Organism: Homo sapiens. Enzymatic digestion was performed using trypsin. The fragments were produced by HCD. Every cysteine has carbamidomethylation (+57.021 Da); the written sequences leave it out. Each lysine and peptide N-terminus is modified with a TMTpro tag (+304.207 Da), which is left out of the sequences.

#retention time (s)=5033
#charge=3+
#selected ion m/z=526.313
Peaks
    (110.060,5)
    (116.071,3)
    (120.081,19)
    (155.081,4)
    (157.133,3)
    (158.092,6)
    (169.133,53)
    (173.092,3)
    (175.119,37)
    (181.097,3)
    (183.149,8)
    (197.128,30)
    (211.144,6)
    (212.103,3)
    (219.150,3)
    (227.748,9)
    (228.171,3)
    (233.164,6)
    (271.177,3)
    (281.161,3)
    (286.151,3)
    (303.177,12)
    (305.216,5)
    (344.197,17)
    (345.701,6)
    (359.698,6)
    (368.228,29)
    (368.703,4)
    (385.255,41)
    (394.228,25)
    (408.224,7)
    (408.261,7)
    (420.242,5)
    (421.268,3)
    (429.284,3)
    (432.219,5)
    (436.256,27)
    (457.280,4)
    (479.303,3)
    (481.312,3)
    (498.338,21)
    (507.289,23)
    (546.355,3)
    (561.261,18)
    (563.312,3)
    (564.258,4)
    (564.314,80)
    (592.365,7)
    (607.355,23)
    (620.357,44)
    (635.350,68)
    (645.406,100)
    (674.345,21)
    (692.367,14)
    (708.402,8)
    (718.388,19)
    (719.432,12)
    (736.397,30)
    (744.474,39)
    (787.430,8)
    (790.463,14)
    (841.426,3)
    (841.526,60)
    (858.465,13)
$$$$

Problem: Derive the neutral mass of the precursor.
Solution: Mass (neutral) 1575.917 Da, computed as (m/z − 1.00728) × 3.

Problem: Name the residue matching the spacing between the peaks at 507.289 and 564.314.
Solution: The two peaks differ by 57.025; this matches glycine (G), residue mass 57.021.

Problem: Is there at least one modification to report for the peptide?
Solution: No modifications to list.

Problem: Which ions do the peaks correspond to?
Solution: 175.119 y1, 385.255 y3, 498.338 y4, 645.406 y5, 744.474 y6, 841.526 y7, 421.268 y7^2, 436.256 b1, 507.289 b2, 564.314 b3, 635.350 b4, 736.397 b5, 158.092 y1-NH3, 271.177 y2-NH3, 368.228 y3-NH3, 481.312 y4-NH3, 718.388 b5-H2O, 408.261 a1, 479.303 a2, 607.355 a4, 708.402 a5, 155.081 internal AT-H2O, 169.133 internal PV-CO, 173.092 internal AT, 183.149 internal IP-CO, 197.128 internal PV, 211.144 internal IP, 344.197 internal PVF, 457.280 internal PVFI, 120.081 imm. F, 305.216 intact tag

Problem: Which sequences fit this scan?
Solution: MAGATPVFIPLR [0.99]

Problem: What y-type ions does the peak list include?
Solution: y1, y3, y4, y5, y6 and y7.

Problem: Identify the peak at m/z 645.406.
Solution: m/z 645.406 is assigned as y5, that is, the last 5 residues (FIPLR), charge 1+.

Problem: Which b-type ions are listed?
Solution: b1, b2, b3, b4 and b5.